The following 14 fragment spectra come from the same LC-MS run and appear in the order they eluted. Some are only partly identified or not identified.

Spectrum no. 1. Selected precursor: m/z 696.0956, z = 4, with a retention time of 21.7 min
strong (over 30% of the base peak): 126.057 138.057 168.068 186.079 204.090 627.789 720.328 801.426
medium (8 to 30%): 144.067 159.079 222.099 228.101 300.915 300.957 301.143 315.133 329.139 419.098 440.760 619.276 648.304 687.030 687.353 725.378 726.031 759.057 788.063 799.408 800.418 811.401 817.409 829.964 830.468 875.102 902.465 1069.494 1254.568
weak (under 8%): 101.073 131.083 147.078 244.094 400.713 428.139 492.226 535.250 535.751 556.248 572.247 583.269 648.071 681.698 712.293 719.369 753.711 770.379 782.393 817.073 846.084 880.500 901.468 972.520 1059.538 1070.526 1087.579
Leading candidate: ASSSSSTN(deam)GNGGNGGGRPPKEPATNPPRK at M+1 - 0.20; or ASSSSSTNGN(deam)GGNGGGRPPKEPATNPPRK at M+1 - 0.20; or ASSSSSTNGNGGN(deam)GGGRPPKEPATNPPRK at M+1 - 0.15; or other - 0.45
Marked peaks, assuming the first: a2 = 131.083, b2 = 159.079, b3-H2O = 228.101, b4-H2O = 315.133, y8^2+ = 440.760, y16^2+ = 829.964, y16^2+ iso1 = 830.468, y8 = 880.500

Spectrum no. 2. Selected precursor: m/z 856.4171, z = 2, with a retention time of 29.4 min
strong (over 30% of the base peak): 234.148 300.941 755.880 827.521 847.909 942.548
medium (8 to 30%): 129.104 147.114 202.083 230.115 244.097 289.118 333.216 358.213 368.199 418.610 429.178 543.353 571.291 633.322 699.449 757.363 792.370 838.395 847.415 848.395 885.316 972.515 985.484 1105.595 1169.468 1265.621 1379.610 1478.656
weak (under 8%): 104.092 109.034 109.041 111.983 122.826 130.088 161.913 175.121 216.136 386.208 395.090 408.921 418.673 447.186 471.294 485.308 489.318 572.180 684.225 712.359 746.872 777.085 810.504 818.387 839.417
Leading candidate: SNSGTC(cam)YN(deam)QRPIVSK - 0.99
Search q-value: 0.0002
Marked peaks: y1-H2O = 129.104, y1-NH3 = 130.088, y1 = 147.114, b2 = 202.083, y2-H2O = 216.136, y2 = 234.148, int(N(deam)Q) = 244.097, b3 = 289.118, y3 = 333.216, b5-H2O = 429.178, b5 = 447.186, y5 = 543.353, y10^2+ = 633.322, y6 = 699.449, y12^2+ = 712.359, y13-H2O^2+ = 746.872, y13^2+ = 755.880, y7-NH3 = 810.504, y7 = 827.521, precursor-H2O^2+ = 847.415, precursor-NH3^2+ = 847.909, b8 = 885.316, y8 = 942.548, y9 = 1105.595, b10 = 1169.468, y10 = 1265.621, b12 = 1379.610, b13 = 1478.656

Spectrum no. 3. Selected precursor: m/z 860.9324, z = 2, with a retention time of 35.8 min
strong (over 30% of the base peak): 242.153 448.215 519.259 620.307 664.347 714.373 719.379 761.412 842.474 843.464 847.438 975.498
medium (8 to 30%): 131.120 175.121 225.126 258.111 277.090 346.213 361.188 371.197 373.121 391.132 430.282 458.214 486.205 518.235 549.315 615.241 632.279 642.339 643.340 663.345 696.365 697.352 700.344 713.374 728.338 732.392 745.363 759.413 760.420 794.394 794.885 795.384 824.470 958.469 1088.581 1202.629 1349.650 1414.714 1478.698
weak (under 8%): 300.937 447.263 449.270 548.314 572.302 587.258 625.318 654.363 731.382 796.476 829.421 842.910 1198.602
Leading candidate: IQEM(ox)NIQQVTASGER at M+1 - 0.99
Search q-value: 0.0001
Marked peaks: y1 = 175.121, b2-NH3 = 225.126, b2 = 242.153, int(QE) = 258.111, int(EM(ox)) = 277.090, y3 = 361.188, b3 = 371.197, int(EM(ox)N-H2O) = 373.121, int(EM(ox)N) = 391.132, b4 = 518.235, y5 = 519.259, y6 = 620.307, b5 = 632.279, y7 = 719.379, b6-NH3 = 728.338, b6 = 745.363, y14-H2O^2+ = 794.885, y14-H2O^2+ iso1 = 795.384, y8-H2O = 829.421, y8 = 847.438, y9-NH3 = 958.469, y9 = 975.498, y10 = 1088.581, y11 = 1202.629, y13-CH4SO = 1414.714, y13 = 1478.698

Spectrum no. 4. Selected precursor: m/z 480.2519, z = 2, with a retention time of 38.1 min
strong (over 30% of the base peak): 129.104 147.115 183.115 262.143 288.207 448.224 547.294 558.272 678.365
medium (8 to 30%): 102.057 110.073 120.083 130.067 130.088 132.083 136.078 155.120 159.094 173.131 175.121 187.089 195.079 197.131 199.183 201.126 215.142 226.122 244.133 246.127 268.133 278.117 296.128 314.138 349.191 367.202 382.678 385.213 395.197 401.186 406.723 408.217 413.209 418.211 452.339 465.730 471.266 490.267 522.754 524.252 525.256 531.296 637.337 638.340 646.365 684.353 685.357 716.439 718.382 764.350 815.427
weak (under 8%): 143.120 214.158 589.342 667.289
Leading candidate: (pyro)-ETTVVWDK - 0.75; or other - 0.25
Marked peaks: imm E = 102.057, y1-H2O = 129.104, y1-NH3 = 130.088, y1 = 147.115, imm W = 159.094, b2-H2O = 195.079, y2-H2O = 244.133, y2 = 262.143, b3-H2O = 296.128, b3 = 314.138, a4 = 385.213, b4-H2O = 395.197, int(VWD) = 401.186, b4 = 413.209, y3 = 448.224, y4 = 547.294, y5 = 646.365

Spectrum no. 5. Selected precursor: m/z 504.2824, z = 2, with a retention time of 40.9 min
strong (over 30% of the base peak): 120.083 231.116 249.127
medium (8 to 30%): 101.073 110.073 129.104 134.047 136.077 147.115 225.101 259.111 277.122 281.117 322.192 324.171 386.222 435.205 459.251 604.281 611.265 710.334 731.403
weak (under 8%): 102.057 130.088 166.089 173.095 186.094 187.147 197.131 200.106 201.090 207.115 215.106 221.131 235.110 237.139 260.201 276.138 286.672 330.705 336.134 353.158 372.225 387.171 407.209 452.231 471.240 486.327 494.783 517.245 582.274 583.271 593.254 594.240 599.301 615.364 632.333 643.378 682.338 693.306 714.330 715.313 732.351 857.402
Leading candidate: HAIHLAQAF - 0.70; or other - 0.30
Marked peaks: imm Q = 101.073, imm H = 110.073, imm F = 120.083, y1 = 166.089, b5^2+ = 286.672, b3 = 322.192, b7^2+ = 386.222, b4 = 459.251, b6 = 643.378

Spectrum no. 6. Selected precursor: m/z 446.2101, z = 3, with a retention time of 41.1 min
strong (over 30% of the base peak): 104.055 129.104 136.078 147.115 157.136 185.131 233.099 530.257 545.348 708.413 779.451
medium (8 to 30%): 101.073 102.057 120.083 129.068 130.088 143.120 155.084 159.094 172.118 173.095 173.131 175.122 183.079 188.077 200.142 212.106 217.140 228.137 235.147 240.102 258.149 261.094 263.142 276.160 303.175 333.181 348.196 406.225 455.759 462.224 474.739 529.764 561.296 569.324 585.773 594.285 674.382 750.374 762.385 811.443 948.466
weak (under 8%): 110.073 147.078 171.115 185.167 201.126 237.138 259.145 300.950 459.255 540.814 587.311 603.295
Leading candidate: MEQWN(-nh3)GFKGEK - 0.70; or other - 0.30
Marked peaks: imm Q = 101.073, imm E = 102.057, imm M = 104.055, imm F = 120.083, y1-H2O = 129.104, y1-NH3 = 130.088, y1 = 147.115, imm W = 159.094, a2 = 233.099, y2-H2O = 258.149, b2 = 261.094, y2 = 276.160, y3 = 333.181, y8^2+ = 474.739, y9-H2O^2+ = 529.764, y9-NH3^2+ = 530.257, y10-H2O^2+ = 594.285, y10^2+ = 603.295, y7 = 762.385, y8 = 948.466

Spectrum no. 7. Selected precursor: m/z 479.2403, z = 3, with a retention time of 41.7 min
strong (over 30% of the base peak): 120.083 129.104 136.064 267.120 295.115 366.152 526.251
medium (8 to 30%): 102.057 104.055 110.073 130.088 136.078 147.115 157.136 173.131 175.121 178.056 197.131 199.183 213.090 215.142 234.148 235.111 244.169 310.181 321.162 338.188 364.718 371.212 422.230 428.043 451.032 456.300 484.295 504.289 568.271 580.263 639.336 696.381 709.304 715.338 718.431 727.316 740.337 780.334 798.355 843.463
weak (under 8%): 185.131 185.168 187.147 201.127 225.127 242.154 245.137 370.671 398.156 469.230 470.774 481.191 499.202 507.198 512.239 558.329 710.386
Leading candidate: RDVLPDPMYN(deam)SK - 0.65; or other - 0.35
Marked peaks: imm M = 104.055, y1-H2O = 129.104, y1-NH3 = 130.088, imm Y = 136.078, y1 = 147.115, y2 = 234.148, y6^2+ = 370.671, b3 = 371.212, a4 = 456.300, b4 = 484.295, y4 = 512.239, b6 = 696.381, y6 = 740.337

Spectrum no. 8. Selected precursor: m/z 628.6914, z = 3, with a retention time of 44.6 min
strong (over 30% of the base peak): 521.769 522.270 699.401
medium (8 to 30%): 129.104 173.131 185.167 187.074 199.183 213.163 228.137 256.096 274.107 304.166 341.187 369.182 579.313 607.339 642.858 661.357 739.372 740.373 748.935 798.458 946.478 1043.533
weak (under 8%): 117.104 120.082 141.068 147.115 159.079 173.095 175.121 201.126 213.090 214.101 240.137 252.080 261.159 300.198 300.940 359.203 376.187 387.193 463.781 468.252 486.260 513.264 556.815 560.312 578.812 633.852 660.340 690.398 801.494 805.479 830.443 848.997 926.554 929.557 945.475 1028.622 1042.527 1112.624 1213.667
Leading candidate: ADSIVLATGEKPENIVAR at M+1 - 0.99
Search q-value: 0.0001
Marked peaks: a2 = 159.079, y1 = 175.121, b2 = 187.074, b3-H2O = 256.096, b3 = 274.107, int(SIV) = 300.198, b4-H2O = 369.182, b4 = 387.193, y8^2+ = 463.781, b5-H2O = 468.252, b5 = 486.260, y10^2+ = 556.815, y11^2+ = 607.339, y12-H2O^2+ = 633.852, y12^2+ = 642.858, y13-H2O^2+ = 690.398, y13^2+ = 699.401, y14^2+ = 748.935, y7 = 798.458, y15^2+ = 805.479, y16^2+ = 848.997, y8 = 926.554, y10 = 1112.624, y11 = 1213.667

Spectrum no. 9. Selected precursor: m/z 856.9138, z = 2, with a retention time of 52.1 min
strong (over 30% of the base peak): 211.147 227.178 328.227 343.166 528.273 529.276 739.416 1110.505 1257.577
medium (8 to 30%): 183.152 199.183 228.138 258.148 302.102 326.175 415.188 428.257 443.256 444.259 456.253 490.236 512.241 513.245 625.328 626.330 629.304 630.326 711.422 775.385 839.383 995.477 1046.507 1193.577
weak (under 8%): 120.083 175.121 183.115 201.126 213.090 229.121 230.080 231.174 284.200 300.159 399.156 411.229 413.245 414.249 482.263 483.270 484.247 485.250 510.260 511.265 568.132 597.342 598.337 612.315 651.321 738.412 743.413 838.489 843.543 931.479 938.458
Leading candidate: INDIFN(deam)GVGMTEM(ox)VR - 0.95
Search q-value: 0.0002
Marked peaks: imm F = 120.083, y1 = 175.121, b2 = 228.138, b3 = 343.166, a4 = 428.257, b4 = 456.253, int(NDIF) = 490.236, y5 = 651.321, y7-CH4SO = 775.385, y7 = 839.383, y9-CH4SO = 931.479, y8 = 938.458, y9 = 995.477, y10-CH4SO = 1046.507, y10 = 1110.505, y11-CH4SO = 1193.577, y11 = 1257.577

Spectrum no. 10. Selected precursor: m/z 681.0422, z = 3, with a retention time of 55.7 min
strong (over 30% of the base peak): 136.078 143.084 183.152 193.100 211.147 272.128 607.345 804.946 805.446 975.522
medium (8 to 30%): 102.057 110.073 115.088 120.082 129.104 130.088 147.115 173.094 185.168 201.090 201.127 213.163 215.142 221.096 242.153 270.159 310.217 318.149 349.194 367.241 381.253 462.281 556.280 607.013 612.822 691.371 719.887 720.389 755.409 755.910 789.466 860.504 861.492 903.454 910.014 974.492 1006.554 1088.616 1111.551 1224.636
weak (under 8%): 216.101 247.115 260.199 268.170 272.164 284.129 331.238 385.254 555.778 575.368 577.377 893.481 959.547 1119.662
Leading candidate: GYPIVATIIHANAEEEALK at M+2 - 0.99
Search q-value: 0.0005
Marked peaks: imm E = 102.057, imm H = 110.073, y1-H2O = 129.104, y1-NH3 = 130.088, imm Y = 136.078, y1 = 147.115, a2 = 193.100, b2 = 221.096, y2 = 260.199, int(VAT) = 272.164, int(PIV) = 310.217, b3 = 318.149, y3 = 331.238, int(PIVA) = 381.253, y10^2+ = 556.280, y17^3+ = 607.013, y17^3+ iso1 = 607.345, y11^2+ = 612.822, y13^2+ = 719.887, y13^2+ iso1 = 720.389, y14^2+ = 755.409, y14^2+ iso1 = 755.910, y15^2+ = 804.946, y15^2+ iso1 = 805.446, y16^2+ = 861.492, y8 = 903.454, y17^2+ = 910.014, y9 = 974.492, y10 = 1111.551, y11 = 1224.636

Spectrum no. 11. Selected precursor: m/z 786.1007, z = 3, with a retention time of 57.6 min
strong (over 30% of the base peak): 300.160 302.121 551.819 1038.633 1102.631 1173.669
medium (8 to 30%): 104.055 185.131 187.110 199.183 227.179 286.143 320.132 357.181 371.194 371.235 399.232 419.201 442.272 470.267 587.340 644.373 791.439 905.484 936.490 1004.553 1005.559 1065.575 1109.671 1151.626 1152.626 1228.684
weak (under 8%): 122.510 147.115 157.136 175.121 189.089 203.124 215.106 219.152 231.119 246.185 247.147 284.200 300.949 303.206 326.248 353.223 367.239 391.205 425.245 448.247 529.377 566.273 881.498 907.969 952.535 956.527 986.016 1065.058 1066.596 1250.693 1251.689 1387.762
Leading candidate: IIGTVGGGGMANVYLAHDLILDR at M+1 - 0.90
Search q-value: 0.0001
Marked peaks: imm M = 104.055, y1 = 175.121, a2 = 199.183, b2 = 227.179, b3 = 284.200, b4-H2O = 367.239, y7 = 881.498, y17^2+ = 907.969, y18^2+ = 936.490, y8 = 952.535, y19^2+ = 986.016, y21^2+ = 1065.058, y10 = 1228.684

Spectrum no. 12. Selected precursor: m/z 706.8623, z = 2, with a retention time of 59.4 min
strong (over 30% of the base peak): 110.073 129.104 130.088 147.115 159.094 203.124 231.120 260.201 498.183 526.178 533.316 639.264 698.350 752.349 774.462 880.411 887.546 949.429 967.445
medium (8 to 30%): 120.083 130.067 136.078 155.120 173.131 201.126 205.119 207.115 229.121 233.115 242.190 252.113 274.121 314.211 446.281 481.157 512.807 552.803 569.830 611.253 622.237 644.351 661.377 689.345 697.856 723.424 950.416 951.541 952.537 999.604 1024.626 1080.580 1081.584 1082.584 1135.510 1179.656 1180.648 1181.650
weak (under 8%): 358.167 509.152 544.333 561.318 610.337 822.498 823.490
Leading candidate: (fo)-MDNHILQSWLK - 0.85; or other - 0.15
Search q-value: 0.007
Marked peaks: imm H = 110.073, y1-H2O = 129.104, y1-NH3 = 130.088, y1 = 147.115, imm W = 159.094, y2-H2O = 242.190, int(NH) = 252.113, y2 = 260.201, int(SW) = 274.121, y3 = 446.281, a4 = 498.183, b4-NH3 = 509.152, y8^2+ = 512.807, b4 = 526.178, y4 = 533.316, y9-NH3^2+ = 561.318, y9^2+ = 569.830, b5-NH3 = 622.237, b5 = 639.264, y5-NH3 = 644.351, y5 = 661.377, precursor-H2O^2+ = 697.856, precursor-NH3^2+ = 698.350, b6 = 752.349, y6 = 774.462, b7 = 880.411, y7 = 887.546, b8-H2O = 949.429, b8-NH3 = 950.416, b8 = 967.445, b9-H2O = 1135.510

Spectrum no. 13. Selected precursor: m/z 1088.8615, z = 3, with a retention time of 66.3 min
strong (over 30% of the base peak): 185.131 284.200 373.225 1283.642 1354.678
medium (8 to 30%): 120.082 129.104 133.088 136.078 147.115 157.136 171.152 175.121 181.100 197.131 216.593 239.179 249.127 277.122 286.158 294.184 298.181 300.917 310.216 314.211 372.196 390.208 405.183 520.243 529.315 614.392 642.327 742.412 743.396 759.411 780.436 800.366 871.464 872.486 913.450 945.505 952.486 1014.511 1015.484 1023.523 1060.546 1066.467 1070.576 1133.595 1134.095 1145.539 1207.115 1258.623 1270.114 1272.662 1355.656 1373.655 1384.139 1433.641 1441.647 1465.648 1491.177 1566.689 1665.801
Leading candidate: LAVVN(deam)GGDGSGQHPSQC(cam)LLDLMTIYEEFGR - 0.85; or other - 0.15
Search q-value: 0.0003
Marked peaks: imm F = 120.082, imm Y = 136.078, a2 = 157.136, y1 = 175.121, b2 = 185.131, b3 = 284.200, y6 = 800.366, y7 = 913.450, y8 = 1014.511, y9 = 1145.539, y10 = 1258.623, y11-H2O = 1355.656, y11 = 1373.655, y25^2+ = 1384.139, y26^2+ = 1441.647, y27^2+ = 1491.177

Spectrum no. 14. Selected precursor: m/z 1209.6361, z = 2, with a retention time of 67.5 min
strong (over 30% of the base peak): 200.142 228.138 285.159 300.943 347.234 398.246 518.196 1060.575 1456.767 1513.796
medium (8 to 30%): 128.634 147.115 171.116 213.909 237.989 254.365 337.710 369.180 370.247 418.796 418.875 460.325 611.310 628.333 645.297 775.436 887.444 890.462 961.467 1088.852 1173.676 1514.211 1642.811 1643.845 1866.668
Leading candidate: NLGITEFEGPADIGLDEWISLK at M+1 - 0.99
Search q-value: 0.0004
Marked peaks: y1 = 147.115, a2 = 200.142, b2 = 228.138, b3 = 285.159, y3 = 347.234, a4 = 370.247, b4 = 398.246, y4 = 460.325, b6-NH3 = 611.310, b6 = 628.333, y6 = 775.436, y7 = 890.462, b9 = 961.467, y9 = 1060.575, y10 = 1173.676, y13 = 1456.767, y14 = 1513.796, b16 = 1642.811

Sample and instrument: The sample: material: bacterial cells; medium: meat simulation medium; time: exponential growth phase. Peptides were produced with trypsin as the protease. Fragmentation: HCD; instrument: Q Exactive HF-X.